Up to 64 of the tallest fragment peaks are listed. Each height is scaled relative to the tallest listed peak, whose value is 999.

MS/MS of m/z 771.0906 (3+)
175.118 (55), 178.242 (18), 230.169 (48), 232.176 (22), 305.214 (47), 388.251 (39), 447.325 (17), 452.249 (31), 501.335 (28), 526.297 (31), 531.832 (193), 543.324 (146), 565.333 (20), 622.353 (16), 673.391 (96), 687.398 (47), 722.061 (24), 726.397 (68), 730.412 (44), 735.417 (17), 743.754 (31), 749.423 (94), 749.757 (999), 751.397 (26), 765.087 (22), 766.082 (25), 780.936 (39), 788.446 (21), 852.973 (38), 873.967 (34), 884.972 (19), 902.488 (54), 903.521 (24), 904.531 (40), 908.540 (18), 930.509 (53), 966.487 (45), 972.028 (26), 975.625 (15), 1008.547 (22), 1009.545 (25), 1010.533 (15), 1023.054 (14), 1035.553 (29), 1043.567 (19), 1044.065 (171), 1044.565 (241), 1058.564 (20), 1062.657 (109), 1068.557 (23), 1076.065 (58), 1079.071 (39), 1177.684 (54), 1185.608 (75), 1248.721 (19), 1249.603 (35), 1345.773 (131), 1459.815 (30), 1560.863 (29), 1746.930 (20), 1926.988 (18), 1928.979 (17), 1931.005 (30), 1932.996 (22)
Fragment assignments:
175.118: y1
305.214: whole tag
452.249: b1
501.335: b2-CH4SO
526.297: y5-NH3
531.832: y7^2+
543.324: y5
565.333: b2
622.353: b3
673.391: y10^2+
687.398: b4-CH4SO
730.412: y11^2+
749.757: precursor-CH4SO^3+
751.397: b4
765.087: precursor-H2O^3+
780.936: y12^2+
788.446: b5-CH4SO
873.967: y14^2+
884.972: b11^2+
902.488: b6-CH4SO
930.509: y15^2+
966.487: b6
975.625: y6
1062.657: y7
1177.684: y8
1185.608: b9-CH4SO
1248.721: y9
1249.603: b9
1345.773: y10
1459.815: y11
1560.863: y12
1746.930: y14
Best candidate: (tmtpro)-M(ox)LGETNPADSK(tmtpro)PGTIR [secure, 99%]
Molecular formula: C86[13C]14H169N23[15N]4O32S; Matched intensity: 66%; Bonds covered: 12 of 15; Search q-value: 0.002

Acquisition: This sample is of Homo sapiens origin. Conditions of this sample: strain: GSC456; material: glioblastoma stem cells; health: glioblastoma; fraction: 04. Proteolytic enzyme: trypsin. Setup: Orbitrap Fusion Lumos, HCD.